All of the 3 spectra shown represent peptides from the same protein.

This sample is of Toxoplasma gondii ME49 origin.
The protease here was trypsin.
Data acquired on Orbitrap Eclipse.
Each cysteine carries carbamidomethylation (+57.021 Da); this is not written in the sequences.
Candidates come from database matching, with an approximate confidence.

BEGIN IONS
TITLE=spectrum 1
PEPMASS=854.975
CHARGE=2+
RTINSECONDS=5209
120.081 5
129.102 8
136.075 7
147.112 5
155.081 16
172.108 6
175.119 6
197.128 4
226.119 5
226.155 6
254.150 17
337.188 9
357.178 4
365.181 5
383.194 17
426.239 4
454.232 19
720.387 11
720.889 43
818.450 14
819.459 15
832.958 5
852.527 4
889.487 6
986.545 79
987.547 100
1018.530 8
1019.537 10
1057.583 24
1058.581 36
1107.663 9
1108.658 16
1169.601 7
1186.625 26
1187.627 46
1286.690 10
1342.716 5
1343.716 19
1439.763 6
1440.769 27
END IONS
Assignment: VGLPGVEAPAPQLTFGR
How sure: almost certain
Fragment ions:
ion	m/z
imm(F)	120.081
a2	129.102
y1	175.119
internal PGV	254.150
internal APAP	337.188
internal GVEA	357.178
internal PGVE	383.194
internal PGVEA	454.232
y14^2+	720.387
y7	818.450
y7 isotope	819.459
y8	889.487
y9	986.545
y10	1057.583
y11-NH3	1169.601
y11	1186.625
y13	1342.716
y14	1439.763

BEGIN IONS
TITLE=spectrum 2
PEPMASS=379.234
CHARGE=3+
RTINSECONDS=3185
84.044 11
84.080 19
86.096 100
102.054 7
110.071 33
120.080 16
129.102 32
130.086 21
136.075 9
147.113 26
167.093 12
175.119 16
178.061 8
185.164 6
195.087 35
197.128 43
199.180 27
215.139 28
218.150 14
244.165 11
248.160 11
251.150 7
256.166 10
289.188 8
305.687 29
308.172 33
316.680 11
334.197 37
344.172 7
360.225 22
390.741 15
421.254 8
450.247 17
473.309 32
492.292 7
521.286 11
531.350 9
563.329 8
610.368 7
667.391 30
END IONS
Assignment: ELLLGHLAAAK
How sure: almost certain
Fragment ions:
ion	m/z
imm(E-H2O)	84.044
imm(K-NH3)	84.080
imm(L/I)	86.096
a1	102.054
imm(H)	110.071
y1-H2O	129.102
y1-NH3	130.086
y1	147.113
internal GH-CO	167.093
internal GH	195.087
a2	215.139
y2	218.150
internal HL	251.150
internal LAA	256.166
y3	289.188
y6^2+	305.687
internal LGH	308.172
y7^2+	334.197
y4	360.225
y8^2+	390.741
internal LLGH	421.254
y5	473.309
y6	610.368
y7	667.391

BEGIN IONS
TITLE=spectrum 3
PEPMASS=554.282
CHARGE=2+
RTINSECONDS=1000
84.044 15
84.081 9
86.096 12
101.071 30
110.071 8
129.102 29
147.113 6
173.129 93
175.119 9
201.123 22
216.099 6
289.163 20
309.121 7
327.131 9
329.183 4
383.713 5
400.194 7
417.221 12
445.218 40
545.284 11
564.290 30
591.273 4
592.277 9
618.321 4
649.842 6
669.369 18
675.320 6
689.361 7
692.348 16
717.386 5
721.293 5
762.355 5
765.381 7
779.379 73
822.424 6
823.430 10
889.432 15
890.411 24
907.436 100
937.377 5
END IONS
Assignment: TVQSQFQGGR
How sure: almost certain
Fragment ions:
ion	m/z
imm(Q-NH3)	84.044
imm(Q)	101.071
a2	173.129
y1	175.119
b2	201.123
internal QS	216.099
y3	289.163
b3	329.183
y4-NH3	400.194
y4	417.221
y8-H2O^2+	445.218
y5	564.290
y6-NH3	675.320
y6	692.348
y7-NH3	762.355
y7	779.379
y8-H2O	889.432
y8-NH3	890.411
y8	907.436

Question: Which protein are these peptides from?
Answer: Uncharacterized protein (TGME49_228150, S8F1C5).